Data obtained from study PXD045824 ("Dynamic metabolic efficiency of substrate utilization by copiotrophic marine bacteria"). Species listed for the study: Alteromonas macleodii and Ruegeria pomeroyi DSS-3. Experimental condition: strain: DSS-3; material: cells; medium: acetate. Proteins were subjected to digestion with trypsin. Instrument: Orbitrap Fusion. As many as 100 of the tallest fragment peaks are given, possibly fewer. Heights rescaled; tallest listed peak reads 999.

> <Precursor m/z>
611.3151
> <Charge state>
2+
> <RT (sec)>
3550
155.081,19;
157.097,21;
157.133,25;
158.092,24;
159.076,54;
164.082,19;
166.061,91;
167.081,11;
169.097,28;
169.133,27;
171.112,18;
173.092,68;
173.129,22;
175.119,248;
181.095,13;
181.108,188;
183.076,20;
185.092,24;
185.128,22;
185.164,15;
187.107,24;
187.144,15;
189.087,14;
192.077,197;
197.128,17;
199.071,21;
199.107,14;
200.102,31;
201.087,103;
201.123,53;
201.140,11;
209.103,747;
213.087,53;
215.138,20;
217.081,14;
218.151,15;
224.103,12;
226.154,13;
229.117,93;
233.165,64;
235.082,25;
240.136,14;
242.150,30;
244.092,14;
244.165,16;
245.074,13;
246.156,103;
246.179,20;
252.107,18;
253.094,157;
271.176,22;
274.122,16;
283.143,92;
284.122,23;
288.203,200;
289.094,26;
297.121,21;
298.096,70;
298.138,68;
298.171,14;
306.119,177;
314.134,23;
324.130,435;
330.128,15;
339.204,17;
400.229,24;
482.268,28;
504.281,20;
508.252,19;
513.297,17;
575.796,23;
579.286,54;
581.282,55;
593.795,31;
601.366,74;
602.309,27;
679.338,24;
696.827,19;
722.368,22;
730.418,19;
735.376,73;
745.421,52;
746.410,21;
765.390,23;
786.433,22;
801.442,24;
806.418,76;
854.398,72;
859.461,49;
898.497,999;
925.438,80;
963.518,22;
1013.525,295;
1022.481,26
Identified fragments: 157.133 = int. IA-CO | 158.092 = y1-NH3 | 169.097 = int. PA | 173.092 = int. AE-CO | 175.119 = y1 | 181.108 = a2 | 183.076 = int. AE-H2O | 185.092 = int. DP-CO | 185.128 = int. IA | 201.087 = int. AE | 209.103 = b2 | 213.087 = int. DP | 253.094 = int. HD | 271.176 = y2-NH3 | 284.122 = int. DPA | 288.203 = y2 | 298.138 = int. PAE | 306.119 = b3-H2O | 324.130 = b3 | 575.796 = y10^2 | 601.366 = y5 | 602.309 = precursor-H2O^2 | 801.442 = y7 | 898.497 = y8 | 1013.525 = y9
Peptide: AHDPAEIAEIR
Probability: 99%
Modified residues: none; Calculated monoisotopic mass: 1220.6149 Da; Error: +0.6 ppm; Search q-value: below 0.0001; From protein: Transcriptional regulator, AraC family (SPO1660, Q5LSV6); Protein positions: 2-12; Protein's organism: Ruegeria pomeroyi; Observed mass: 1220.616 Da; Residues the ladder does not order: A5-E6, I7-E9